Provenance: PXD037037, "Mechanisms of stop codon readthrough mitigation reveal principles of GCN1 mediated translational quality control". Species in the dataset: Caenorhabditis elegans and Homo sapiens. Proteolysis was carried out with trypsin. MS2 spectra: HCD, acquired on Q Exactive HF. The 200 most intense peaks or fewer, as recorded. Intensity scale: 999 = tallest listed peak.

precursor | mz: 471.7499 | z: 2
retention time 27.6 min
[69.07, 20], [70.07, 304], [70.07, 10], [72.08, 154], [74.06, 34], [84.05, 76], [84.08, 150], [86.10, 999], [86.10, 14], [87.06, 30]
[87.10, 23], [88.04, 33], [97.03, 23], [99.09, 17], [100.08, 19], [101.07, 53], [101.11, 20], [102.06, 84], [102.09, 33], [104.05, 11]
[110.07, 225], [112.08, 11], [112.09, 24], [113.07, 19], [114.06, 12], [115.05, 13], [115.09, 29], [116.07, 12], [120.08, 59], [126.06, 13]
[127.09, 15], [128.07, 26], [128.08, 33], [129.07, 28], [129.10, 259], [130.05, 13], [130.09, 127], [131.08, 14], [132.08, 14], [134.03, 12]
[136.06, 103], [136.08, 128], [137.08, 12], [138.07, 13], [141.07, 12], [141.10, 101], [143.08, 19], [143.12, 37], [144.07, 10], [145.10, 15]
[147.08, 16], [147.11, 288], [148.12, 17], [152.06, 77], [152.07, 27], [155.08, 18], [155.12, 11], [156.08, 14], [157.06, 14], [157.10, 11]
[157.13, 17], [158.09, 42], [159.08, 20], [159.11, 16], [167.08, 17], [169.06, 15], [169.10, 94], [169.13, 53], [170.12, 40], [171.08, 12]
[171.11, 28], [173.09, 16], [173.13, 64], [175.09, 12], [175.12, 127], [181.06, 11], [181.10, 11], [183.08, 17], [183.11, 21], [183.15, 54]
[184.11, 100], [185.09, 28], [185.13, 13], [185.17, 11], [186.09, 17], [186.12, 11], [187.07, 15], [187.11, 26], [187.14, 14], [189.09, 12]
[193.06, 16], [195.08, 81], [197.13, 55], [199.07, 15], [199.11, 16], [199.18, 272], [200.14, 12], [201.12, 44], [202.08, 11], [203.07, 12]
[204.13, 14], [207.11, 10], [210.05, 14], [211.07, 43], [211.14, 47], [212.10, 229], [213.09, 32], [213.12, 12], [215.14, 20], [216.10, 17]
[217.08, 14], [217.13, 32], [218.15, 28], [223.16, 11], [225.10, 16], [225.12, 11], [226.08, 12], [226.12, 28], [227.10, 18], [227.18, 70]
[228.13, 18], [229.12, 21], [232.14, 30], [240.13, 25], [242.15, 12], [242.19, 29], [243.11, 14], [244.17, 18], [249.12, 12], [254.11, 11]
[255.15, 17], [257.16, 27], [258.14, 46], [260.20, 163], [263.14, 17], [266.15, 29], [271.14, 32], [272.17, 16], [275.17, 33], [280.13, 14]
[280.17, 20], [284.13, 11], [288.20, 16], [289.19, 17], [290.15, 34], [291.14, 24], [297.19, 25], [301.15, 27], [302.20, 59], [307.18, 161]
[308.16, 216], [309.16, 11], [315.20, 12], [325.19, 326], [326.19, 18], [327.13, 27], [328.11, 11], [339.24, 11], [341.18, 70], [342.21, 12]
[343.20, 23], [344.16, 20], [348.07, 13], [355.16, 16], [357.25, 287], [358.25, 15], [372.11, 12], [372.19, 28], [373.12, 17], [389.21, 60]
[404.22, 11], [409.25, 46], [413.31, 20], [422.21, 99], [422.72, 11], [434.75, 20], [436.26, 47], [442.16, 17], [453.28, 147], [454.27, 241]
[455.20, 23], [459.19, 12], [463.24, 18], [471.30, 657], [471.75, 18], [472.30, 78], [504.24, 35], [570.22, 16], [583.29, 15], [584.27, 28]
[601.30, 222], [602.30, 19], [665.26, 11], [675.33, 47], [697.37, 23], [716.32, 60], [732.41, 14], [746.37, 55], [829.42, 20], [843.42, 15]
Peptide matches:
1) ILDPDNQK (confidence 99%)
Formula: C40H67N11O15; Calculated monoisotopic mass: 941.4818 Da; Share of listed intensity explained: 33%; Backbone bonds with an ion: 7 of 7; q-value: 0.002
Peak labels: 147.11 is y1, 275.17 is y2, 389.21 is y3, 504.24 is y4, 601.30 is y5, 301.15 is y5^2, 716.32 is y6, 829.42 is y7, 227.18 is b2, 342.21 is b3, 129.10 is y1-H2O, 130.09 is y1-NH3, 257.16 is y2-H2O, 258.14 is y2-NH3, 372.19 is y3-NH3, 583.29 is y5-H2O, 584.27 is y5-NH3, 199.18 is a2, 471.75 is precursor^2, 327.13 is internal PDN, 328.11 is internal DPD, 442.16 is internal DPDN, 70.07 is imm. P, 84.05 is imm. Q-NH3, 84.08 is imm. K-NH3, 86.10 is imm. L/I, 87.06 is imm. N, 88.04 is imm. D, 101.07 is imm. Q, 101.11 is imm. K, 87.10 is imm. L/I iso1, 148.12 is y1 iso1, 602.30 is y5 iso1